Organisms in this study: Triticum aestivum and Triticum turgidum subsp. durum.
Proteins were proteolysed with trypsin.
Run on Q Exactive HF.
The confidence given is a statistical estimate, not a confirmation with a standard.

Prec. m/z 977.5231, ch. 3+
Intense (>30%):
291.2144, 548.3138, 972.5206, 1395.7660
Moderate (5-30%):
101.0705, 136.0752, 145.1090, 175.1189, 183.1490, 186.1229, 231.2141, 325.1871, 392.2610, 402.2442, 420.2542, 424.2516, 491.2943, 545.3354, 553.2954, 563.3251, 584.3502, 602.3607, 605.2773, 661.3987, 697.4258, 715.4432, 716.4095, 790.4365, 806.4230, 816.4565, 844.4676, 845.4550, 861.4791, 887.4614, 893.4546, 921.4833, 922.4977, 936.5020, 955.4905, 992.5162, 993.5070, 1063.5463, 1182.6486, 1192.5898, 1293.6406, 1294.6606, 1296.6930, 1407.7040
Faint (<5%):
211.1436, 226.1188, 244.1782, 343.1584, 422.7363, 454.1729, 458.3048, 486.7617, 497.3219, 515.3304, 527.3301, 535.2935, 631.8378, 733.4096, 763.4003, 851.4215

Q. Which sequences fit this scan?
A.
1) (+144.10)-VTLSGNQQPINVEITEAAMELGAEK(+144.10): very likely

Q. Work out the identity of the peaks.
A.
| m/z | ion |
|---|---|
| 972.5206 | b8 |
| 1395.7660 | b12 |
| 548.3138 | y4 |
| 291.2144 | y1 |
| 661.3987 | y5 |
| 921.4833 | y7 |
| 1063.5463 | y9 |
| 844.4676 | b7 |
| 992.5162 | y8 |
| 325.1871 | PIN internal |
| 145.1090 | intact tag |
| 420.2542 | y2 |
| 491.2943 | y3 |
| 716.4095 | b6 |
| 790.4365 | y6 |
| 1293.6406 | y11 |
| 1182.6486 | b10 |
| 584.3502 | b5-H2O |
| 955.4905 | b8-NH3 |
| 602.3607 | b5 |
| 553.2954 | PINVE internal |
| 545.3354 | b4 |
| 1192.5898 | y10 |
| 183.1490 | PI-CO internal |
| 424.2516 | PINV internal |
| 101.0705 | Imm-Q |
| 922.4977 | y16-H2O^2 |
| 1296.6930 | b11 |
| 402.2442 | y2-H2O |
| 211.1436 | PI internal |
| 527.3301 | b4-H2O |
| 226.1188 | QP internal |
| 244.1782 | b1 |
| 458.3048 | b3 |
| 343.1584 | NVE internal |
Another precursor seems to contribute: (+144.10)-VASISLPTSC(+45.99)ASAGTQC(+45.99)LISGWGNTK(+144.10) (3+), giving y2 392.2610, b4 515.3304, y4 563.3251, b6 715.4432, y6 806.4230, y7 893.4546